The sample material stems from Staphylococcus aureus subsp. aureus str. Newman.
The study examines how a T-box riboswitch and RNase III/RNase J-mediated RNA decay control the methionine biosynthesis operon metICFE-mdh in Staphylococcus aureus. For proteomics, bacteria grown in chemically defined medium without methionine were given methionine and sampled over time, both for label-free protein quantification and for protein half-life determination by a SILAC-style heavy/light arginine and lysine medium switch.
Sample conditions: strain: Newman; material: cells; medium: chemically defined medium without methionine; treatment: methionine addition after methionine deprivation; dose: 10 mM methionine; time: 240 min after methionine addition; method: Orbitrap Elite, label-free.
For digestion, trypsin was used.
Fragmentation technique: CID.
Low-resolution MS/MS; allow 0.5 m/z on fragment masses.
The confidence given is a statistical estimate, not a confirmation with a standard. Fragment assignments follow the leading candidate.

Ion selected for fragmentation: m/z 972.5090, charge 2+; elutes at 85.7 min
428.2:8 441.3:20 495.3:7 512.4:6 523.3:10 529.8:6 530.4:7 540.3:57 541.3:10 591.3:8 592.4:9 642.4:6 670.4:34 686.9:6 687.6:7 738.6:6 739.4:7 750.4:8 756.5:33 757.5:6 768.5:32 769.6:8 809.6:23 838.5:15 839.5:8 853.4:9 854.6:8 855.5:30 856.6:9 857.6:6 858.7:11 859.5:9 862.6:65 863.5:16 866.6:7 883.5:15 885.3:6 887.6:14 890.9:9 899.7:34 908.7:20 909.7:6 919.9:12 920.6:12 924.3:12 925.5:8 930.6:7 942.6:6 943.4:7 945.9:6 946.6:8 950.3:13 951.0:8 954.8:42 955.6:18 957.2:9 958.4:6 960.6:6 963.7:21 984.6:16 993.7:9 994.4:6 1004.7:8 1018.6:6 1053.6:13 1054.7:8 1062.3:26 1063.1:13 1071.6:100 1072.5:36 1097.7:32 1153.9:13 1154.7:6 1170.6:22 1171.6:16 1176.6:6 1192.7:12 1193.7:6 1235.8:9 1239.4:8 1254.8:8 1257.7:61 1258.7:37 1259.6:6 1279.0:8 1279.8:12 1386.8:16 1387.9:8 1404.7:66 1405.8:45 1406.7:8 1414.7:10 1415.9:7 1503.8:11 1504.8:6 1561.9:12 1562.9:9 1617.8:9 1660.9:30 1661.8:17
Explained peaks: y9 at 1071.6, y12 at 1404.7, y11 at 1257.7, b5 at 540.3, y12 M+1 at 1405.8, y11 M+1 at 1258.7, y9 M+1 at 1072.5, b6-NH3 at 670.4, b16++ at 899.7, b7-H2O at 756.5, y6 at 768.5, b15 at 1660.9, b8-H2O at 855.5, y14++ at 809.6, y10 at 1170.6, p-H2O++ at 963.7, b4 at 441.3, b15 M+1 at 1661.8, a13 or y12-H2O at 1386.8, y10 M+1 at 1171.6, y8 at 984.6, y7 at 883.5, y16++ at 887.6, b14 at 1561.9, y13 at 1503.8, b5 M+1 at 541.3, b13 at 1414.7, b5-NH3 at 523.3, b8-H2O M+1 at 856.6, b14 M+1 at 1562.9, y14 at 1617.8, y6 M+1 at 769.6, y6-H2O at 750.4, y4 at 530.4, b6 at 687.6, b13 M+1 at 1415.9, b11 at 1176.6, y13 M+1 at 1504.8, b9-H2O at 942.6, b9 at 960.6
Candidates:
- [+57.0215]-LGVNVFSVSTDTHFVHK | 0.70